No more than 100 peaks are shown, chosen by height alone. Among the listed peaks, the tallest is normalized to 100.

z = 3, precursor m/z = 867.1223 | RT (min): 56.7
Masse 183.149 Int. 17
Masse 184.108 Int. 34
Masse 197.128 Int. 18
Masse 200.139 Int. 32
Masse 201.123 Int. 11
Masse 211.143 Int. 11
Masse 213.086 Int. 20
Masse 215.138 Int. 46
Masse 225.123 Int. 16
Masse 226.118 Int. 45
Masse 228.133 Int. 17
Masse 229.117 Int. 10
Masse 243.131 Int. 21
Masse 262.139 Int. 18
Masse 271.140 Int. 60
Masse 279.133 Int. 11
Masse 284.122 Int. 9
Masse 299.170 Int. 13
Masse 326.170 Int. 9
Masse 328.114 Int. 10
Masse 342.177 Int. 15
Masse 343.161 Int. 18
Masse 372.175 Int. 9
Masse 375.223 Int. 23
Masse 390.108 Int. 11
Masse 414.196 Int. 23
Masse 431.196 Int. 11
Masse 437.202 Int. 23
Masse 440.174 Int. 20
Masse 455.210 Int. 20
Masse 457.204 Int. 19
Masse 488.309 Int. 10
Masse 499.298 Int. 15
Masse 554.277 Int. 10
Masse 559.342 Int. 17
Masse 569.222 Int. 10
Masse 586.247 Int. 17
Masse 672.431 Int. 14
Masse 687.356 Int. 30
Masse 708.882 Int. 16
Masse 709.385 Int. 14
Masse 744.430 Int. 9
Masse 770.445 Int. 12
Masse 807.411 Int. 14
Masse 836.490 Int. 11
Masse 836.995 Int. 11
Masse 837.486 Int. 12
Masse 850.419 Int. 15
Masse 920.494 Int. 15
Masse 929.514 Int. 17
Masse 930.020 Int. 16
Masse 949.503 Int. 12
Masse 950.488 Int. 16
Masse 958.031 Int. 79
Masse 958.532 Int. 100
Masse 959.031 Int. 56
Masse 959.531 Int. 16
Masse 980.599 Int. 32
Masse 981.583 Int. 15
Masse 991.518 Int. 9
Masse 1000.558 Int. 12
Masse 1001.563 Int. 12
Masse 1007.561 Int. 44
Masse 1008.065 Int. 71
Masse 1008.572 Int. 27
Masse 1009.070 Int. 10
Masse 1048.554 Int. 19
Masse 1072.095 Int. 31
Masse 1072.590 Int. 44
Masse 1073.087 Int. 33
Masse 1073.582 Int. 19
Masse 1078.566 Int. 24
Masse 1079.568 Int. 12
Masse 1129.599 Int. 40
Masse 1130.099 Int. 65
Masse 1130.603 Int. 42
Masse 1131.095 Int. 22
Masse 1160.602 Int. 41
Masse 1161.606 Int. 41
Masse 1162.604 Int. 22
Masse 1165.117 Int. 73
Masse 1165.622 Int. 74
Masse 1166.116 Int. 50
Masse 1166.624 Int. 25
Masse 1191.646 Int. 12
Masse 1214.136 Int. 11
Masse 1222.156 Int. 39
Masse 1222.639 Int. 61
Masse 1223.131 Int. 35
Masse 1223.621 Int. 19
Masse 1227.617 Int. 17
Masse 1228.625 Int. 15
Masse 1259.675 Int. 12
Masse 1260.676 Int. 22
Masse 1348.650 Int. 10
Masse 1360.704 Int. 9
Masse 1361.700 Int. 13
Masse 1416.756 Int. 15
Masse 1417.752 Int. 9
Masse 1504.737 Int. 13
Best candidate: (cam)-VNADEVGGEALGRLLVVYPWTQR
Match confidence: 40%
Competing matches: anything else (confidence 60%)
Explained peaks: 271.140 (b2), 342.177 (b3), 343.161 (int. EVGG), 440.174 (b4-NH3), 457.204 (b4), 569.222 (b5-NH3), 586.247 (b5), 687.356 (y5), 744.430 (y12^2), 836.490 (y14^2), 836.995 (y14^2 isotope), 850.419 (y6), 929.514 (y16^2), 930.020 (y16^2 isotope), 958.031 (y17^2), 958.532 (y17^2 isotope), 959.031 (y17^2 2nd isotope), 959.531 (y17^2 3rd isotope), 1007.561 (y18^2), 1008.065 (y18^2 isotope), 1008.572 (y18^2 2nd isotope), 1009.070 (y18^2 3rd isotope), 1048.554 (y8), 1072.095 (y19^2), 1072.590 (y19^2 isotope), 1073.087 (y19^2 2nd isotope), 1073.582 (y19^2 3rd isotope), 1129.599 (y20^2), 1130.099 (y20^2 isotope), 1130.603 (y20^2 2nd isotope), 1165.117 (y21^2), 1165.622 (y21^2 isotope), 1166.116 (y21^2 2nd isotope), 1166.624 (y21^2 3rd isotope)

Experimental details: Experimental condition: material: lung. Digestion was done with trypsin. The experiment used HCD for fragmentation.